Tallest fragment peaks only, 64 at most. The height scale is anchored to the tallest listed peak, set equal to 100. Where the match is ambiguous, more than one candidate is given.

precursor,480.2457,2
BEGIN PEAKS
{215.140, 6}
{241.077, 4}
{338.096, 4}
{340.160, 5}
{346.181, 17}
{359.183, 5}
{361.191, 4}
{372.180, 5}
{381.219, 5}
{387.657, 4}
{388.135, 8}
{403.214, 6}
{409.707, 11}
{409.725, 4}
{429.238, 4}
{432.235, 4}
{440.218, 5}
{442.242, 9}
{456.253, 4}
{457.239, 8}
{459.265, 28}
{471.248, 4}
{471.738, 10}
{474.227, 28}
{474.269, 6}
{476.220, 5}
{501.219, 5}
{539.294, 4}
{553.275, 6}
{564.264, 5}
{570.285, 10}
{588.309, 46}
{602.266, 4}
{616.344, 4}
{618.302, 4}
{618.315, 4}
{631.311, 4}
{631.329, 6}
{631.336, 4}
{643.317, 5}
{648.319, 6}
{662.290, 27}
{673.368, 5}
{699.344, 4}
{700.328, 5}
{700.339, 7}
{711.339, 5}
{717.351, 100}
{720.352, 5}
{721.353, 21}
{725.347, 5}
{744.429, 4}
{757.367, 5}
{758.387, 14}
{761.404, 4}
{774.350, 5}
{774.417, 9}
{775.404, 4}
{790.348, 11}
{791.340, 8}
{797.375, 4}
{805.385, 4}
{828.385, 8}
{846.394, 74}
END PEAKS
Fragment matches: 346.181 is y3 +GNR, 459.265 is y4 +L, 588.309 is y5 +E, 717.351 is y6 +E, 359.183 is y6^2, 846.394 is y7 +E, 372.180 is b3 +IEE, 501.219 is b4 +E, 442.242 is y4-17, 699.344 is y6-18, 700.328 is y6-17, 828.385 is y7-18, 215.140 is a2, 388.135 is internal EEE
Match: IEEELGNR
Probability: 99%
Modifications: none; Molecular formula: C39H66N12O16; Theoretical neutral mass: 958.4720 Da; Protein: Enolase (eno, A0A5C6KHF9); Position in protein: 410-417; Protein's organism: Phocaeicola dorei; Observed mass: 958.477 Da

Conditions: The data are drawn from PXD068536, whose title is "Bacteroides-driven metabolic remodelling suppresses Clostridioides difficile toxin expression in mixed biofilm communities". Sample origin: Phocaeicola dorei CL02T00C15. Sample conditions: strain: CL02T00C15; medium: SAB+ broth. The digestion used trypsin. The peptides were measured on timsTOF Pro.